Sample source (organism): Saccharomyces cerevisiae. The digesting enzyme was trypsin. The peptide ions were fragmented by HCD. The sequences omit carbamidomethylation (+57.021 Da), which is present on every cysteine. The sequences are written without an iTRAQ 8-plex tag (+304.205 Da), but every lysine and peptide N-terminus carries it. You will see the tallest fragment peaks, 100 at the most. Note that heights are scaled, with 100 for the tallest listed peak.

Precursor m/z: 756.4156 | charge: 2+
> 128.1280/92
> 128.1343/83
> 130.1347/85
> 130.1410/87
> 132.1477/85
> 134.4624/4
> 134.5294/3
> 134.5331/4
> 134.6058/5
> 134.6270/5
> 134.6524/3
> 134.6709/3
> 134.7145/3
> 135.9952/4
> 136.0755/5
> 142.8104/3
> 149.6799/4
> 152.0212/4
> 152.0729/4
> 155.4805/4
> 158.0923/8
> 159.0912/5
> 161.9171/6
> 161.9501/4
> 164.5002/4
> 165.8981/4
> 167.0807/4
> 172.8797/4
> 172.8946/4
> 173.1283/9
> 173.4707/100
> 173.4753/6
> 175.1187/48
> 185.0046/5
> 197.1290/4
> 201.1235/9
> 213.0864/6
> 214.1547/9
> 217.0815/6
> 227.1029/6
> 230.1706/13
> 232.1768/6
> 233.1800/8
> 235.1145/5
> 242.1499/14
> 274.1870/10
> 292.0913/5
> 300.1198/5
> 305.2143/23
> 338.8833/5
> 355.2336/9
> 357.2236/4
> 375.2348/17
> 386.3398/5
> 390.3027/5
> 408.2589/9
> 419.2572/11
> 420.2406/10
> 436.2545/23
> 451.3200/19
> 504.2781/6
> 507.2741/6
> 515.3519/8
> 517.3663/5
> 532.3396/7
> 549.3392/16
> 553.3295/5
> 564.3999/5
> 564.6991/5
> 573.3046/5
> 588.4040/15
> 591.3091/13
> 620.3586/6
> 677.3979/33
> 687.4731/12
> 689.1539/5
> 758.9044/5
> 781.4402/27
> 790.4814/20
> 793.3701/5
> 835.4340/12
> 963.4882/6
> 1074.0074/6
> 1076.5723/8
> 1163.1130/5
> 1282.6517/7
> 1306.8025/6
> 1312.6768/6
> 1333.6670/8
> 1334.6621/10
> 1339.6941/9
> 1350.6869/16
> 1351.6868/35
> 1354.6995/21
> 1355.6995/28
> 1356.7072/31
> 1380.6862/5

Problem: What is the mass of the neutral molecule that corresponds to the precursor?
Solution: 1510.817 Da, calculated as (m/z − 1.00728) × 2.

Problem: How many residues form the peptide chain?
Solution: Residues: 10.

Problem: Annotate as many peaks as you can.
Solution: y1-NH3 158.0923; y1 175.1187; y2 274.1870; tag ion 305.2143; y3-H2O 357.2236; y3 375.2348; a1 408.2589; b1 436.2545; y4 504.2781; b2 549.3392; y5-H2O 573.3046; y5 591.3091; b3 677.3979; b4 790.4814; y7 835.4340; y8 963.4882; y9 1076.5723

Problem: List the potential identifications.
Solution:
1) MLQLMSETVR: confident

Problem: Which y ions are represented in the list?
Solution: y1, y2, y3, y4, y5, y7, y8 and y9.

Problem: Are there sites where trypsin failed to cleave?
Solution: No.